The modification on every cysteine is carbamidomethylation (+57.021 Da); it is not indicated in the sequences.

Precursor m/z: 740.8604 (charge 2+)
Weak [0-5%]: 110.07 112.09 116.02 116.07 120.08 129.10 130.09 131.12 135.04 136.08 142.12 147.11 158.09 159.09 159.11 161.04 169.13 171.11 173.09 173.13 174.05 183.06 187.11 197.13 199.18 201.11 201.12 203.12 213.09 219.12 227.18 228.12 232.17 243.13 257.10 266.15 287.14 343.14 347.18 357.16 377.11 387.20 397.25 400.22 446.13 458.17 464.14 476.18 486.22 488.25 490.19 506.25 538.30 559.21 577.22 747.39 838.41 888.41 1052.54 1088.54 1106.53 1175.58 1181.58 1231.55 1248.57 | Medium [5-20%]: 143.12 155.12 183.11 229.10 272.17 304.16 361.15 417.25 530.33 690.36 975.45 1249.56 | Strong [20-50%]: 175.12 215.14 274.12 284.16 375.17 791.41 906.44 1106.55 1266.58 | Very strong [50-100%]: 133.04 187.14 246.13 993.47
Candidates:
#1 TLCLSDTCILER, 99%
PTMs: only the fixed ones; Chemical formula: C60H105N17O22S2; Intensity explained: 81%; Cleavages seen: 10 of 11; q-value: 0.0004; Measured neutral mass: 1479.706 Da; Stretches of unproven order: T1-L2
Peaks accounted for: 112.09 [immonium R-NH3], 133.04 [immonium C(cam)], 158.09 [y1-NH3], 173.13 [int LS-CO], 175.12 [y1], 183.11 [int LS-H2O], 187.14 [a2], 197.13 [b2-H2O], 199.18 [int IL-CO], 201.12 [int LS], 215.14 [b2], 227.18 [int IL], 243.13 [int LE], 246.13 [int LC-CO], 274.12 [int LC], 287.14 [y2-NH3], 304.16 [y2], 343.14 [int CLS-H2O], 347.18 [a3], 357.16 [b3-H2O], 361.15 [int CLS], 375.17 [b3], 377.11 [int DTC], 387.20 [y6-H2O^2], 400.22 [y3-NH3], 417.25 [y3], 464.14 [int SDTC], 476.18 [int CLSD], 488.25 [b4], 530.33 [y4], 690.36 [y5], 791.41 [y6], 906.44 [y7], 975.45 [y8-H2O], 993.47 [y8], 1088.54 [y9-H2O], 1106.55 [y9], 1248.57 [y10-H2O], 1249.56 [y10-NH3], 1266.58 [y10]

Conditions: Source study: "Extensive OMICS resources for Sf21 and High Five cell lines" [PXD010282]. Organisms in this study: Spodoptera frugiperda and Trichoplusia ni. The sample: strain: Sf21; material: cells; extract: tryptic peptides, high pH reversed-phase prefractionated; method: MaxQuant Andromeda peak list, HCD FTMS. Cleaved with trypsin. Where isotope peaks gave a fragment's charge, it was converted to its singly charged m/z.